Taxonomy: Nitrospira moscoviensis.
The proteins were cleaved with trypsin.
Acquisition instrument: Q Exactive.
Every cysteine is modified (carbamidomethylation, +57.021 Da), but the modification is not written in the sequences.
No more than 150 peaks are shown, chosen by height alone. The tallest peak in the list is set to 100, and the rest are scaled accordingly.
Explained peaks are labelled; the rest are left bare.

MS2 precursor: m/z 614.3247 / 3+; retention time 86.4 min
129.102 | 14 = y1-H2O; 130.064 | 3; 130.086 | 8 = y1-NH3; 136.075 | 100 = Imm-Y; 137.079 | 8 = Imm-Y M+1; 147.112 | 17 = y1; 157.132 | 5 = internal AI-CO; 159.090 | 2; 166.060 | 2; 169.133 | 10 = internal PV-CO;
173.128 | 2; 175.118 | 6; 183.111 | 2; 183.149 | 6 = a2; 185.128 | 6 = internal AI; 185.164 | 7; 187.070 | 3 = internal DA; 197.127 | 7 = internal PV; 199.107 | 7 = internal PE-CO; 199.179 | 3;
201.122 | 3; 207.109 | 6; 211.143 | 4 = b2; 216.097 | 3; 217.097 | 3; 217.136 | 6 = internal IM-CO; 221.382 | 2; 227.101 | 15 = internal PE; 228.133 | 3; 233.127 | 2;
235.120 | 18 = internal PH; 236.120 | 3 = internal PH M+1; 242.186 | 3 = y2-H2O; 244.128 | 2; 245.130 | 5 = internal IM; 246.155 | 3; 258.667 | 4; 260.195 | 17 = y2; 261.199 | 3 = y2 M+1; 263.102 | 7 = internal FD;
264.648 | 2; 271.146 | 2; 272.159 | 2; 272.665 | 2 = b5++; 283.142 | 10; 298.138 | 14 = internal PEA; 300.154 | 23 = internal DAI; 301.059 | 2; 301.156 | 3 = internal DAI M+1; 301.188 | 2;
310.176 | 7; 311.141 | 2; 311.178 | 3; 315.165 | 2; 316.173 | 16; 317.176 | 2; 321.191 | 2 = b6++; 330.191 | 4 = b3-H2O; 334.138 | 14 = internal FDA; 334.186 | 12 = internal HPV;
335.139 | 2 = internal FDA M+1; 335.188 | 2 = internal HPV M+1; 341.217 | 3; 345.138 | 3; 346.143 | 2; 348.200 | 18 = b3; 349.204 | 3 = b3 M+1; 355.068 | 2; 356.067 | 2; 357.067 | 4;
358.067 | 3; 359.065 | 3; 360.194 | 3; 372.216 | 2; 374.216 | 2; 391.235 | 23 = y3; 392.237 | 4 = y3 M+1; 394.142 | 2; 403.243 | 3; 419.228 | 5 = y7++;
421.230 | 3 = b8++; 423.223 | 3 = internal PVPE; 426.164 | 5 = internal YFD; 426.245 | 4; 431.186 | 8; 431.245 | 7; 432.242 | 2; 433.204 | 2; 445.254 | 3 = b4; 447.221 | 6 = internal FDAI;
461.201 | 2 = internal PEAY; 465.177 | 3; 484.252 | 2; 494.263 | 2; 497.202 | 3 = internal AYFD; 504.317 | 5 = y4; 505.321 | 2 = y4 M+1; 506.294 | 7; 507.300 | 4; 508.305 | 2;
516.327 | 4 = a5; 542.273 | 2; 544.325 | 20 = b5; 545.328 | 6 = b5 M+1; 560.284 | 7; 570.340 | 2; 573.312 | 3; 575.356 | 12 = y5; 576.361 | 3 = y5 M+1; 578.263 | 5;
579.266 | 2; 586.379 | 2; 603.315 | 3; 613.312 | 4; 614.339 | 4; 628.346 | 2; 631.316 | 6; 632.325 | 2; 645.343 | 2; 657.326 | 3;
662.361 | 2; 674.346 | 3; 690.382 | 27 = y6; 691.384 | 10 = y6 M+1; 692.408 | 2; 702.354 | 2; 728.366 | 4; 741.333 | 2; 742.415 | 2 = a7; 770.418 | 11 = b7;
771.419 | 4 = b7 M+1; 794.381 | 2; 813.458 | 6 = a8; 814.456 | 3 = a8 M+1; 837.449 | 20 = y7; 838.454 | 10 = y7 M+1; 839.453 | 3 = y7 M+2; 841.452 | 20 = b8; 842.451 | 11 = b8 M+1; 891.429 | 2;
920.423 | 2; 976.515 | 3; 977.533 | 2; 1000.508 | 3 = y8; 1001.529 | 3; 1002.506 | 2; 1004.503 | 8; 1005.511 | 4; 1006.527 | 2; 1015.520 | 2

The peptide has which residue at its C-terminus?
K = lysine.

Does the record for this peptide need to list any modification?
The answer is no.

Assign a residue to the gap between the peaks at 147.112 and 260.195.
For a gap of 113.083, the match is leucine or isoleucine (L/I), with residue mass 113.084.

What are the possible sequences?
LPHPVPEAYFDAIMLK
P(correct): 99%
Next best: n/a

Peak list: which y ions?
y1, y2, y3, y4, y5, y6, y7 and y8.

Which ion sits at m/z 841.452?
That peak, m/z 841.452, is b8: the first 8 residues (LPHPVPEA), charge 1+.